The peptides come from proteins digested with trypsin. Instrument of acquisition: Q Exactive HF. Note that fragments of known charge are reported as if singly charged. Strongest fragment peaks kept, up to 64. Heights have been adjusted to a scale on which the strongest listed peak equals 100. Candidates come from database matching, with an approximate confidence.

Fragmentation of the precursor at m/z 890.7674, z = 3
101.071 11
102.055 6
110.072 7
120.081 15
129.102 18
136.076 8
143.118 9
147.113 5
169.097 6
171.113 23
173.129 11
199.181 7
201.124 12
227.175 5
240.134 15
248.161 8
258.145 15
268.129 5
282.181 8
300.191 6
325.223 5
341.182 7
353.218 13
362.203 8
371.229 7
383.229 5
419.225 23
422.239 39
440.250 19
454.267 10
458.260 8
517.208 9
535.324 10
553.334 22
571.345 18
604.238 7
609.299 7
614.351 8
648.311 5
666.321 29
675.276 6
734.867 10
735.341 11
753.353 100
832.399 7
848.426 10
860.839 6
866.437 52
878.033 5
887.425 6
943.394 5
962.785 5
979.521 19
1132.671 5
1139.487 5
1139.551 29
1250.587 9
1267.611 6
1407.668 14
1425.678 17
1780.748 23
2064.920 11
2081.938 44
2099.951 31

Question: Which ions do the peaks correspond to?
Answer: 147.113 (y1+) | 248.161 (y2+) | 362.203 (y3+) | 419.225 (y4+) | 609.299 (y5+) | 666.321 (y6+) | 753.353 (y7+) | 866.437 (y8+) | 979.521 (y9+) | 1139.551 (y10+) | 1267.611 (y11+) | 1425.678 (y13+) | 2099.951 (y20+) | 1250.587 (y24++) | 171.113 (b2+) | 258.145 (b3+) | 371.229 (b4+) | 458.260 (b5+) | 571.345 (b6+) | 129.102 (y1-H2O+) | 648.311 (y6-H2O+) | 735.341 (y7-H2O+) | 848.426 (y8-H2O+) | 1407.668 (y13-H2O+) | 2081.938 (y20-H2O+) | 240.134 (b3-H2O+) | 353.218 (b4-H2O+) | 440.250 (b5-H2O+) | 553.334 (b6-H2O+) | 143.118 (a2+) | 173.129 (internal-SI-CO) | 199.181 (internal-LI-CO) | 201.124 (internal-SI) | 227.175 (internal-LI) | 517.208 (internal-PTSC(cam)A) | 604.238 (internal-PTSC(cam)AS) | 101.071 (imm. Q)

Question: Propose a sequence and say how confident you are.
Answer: VASISLPTSC(cam)ASAGTQC(cam)LISGW(kyn)GNTK, probability 90%

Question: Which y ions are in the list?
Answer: y1, y2, y3, y4, y5, y6, y7, y8, y9, y10, y11, y13, y20 and y24.